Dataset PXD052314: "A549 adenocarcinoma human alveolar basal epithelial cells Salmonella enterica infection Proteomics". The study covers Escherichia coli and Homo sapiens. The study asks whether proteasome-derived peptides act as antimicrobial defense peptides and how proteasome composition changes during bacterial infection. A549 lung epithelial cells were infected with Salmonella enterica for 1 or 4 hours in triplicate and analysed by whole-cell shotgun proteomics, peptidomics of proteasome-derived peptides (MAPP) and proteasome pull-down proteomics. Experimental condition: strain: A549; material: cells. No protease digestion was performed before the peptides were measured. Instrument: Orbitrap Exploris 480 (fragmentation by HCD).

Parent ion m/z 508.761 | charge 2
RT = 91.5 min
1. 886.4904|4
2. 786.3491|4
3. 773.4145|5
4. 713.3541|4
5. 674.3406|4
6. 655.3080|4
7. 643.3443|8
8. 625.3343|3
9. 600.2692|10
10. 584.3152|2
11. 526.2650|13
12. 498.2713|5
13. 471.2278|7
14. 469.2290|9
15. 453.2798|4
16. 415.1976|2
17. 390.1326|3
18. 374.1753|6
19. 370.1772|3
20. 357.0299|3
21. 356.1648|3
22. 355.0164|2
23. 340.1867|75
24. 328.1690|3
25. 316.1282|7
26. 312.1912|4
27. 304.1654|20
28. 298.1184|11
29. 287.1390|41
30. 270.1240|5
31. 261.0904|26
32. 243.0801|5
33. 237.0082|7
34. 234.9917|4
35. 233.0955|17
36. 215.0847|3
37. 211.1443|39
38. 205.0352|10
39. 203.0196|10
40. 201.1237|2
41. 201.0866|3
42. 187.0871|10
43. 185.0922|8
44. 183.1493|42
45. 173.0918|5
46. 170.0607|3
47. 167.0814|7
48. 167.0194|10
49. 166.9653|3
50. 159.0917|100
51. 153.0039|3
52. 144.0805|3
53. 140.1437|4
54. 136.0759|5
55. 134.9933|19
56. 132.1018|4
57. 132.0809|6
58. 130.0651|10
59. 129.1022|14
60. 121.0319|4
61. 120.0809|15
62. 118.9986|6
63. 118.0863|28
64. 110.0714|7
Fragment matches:
118.0863	y1 +V
304.1654	y2 +W
643.3443	y5 +PIE
261.0904	b2 +EM
374.1753	b3 +I
471.2278	b4 +P
584.3152	b5 +I
713.3541	b6 +E
415.1976	y3-18
625.3343	y5-18
243.0801	b2-18
356.1648	b3-18
233.0955	a2
340.1867	int(PIE)
526.2650	int(PIEW)
159.0917	Imm-W
Best candidate: EMIPIEWV
Chance of being right: 0.99
Elemental formula: C48H73N9O13S
Theoretical neutral mass: 1015.5049 Da
Explained intensity: 45%
Bond coverage: 6 of 7
Source protein: Bifunctional phosphoribosylaminoimidazole carboxylase/phosphoribosylaminoimidazole succinocarboxamide synthetase (PAICS, P22234)
Residues: 92-99
Measured neutral mass: 1015.507 Da
Residues the ladder does not order: E1-M2